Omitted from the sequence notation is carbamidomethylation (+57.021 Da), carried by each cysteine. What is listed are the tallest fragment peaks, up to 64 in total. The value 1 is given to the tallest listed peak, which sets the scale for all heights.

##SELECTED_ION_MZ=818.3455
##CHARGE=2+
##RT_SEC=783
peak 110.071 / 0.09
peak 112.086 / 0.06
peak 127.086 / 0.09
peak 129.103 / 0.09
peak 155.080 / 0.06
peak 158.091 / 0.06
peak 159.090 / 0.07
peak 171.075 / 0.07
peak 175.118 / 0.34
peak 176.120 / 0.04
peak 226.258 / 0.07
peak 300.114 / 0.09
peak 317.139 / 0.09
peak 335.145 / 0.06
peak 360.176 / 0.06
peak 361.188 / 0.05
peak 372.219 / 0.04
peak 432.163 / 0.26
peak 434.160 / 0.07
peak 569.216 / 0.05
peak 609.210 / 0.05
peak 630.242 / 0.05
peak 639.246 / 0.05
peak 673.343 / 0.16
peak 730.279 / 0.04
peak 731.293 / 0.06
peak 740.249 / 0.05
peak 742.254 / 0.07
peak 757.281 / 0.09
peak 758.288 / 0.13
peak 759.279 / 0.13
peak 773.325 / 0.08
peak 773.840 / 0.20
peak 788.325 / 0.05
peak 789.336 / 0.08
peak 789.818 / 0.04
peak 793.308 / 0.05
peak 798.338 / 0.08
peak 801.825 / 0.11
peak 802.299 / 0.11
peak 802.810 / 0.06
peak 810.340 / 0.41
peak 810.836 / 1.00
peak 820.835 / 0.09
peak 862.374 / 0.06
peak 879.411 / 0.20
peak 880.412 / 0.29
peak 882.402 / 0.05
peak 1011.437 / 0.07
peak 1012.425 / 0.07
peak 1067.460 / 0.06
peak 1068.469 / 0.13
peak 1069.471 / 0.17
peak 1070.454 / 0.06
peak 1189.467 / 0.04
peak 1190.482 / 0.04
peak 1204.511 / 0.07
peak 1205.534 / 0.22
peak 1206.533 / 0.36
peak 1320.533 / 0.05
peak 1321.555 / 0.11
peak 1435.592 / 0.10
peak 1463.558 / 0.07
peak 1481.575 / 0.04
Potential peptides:
- CRDHGMPGYNSWR | fairly confident, 90%
Molecular formula: C68H98N24O20S2
Calculated mass: 1634.6831 Da
Mass error: -4.0 ppm
Bonds covered: 5 of 12
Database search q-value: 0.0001
Neutral mass: 1634.676 Da
Order taken from the database: C1-R2, G5-M6, P7-W12
Marked peaks: 110.071: immonium H, 112.086: immonium R-NH3, 158.091: y1-NH3, 159.090: immonium W, 175.118: y1, 176.120: y1 isotope, 300.114: b2-NH3, 317.139: b2, 432.163: b3, 569.216: b4, 609.210: b5-NH3, 731.293: b12++, 740.249: b6-NH3, 757.281: b6, 862.374: y7-NH3, 879.411: y7, 1067.460: y9, 1204.511: y10

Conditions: For digestion, trypsin was used. Measured on Orbitrap Exploris 480.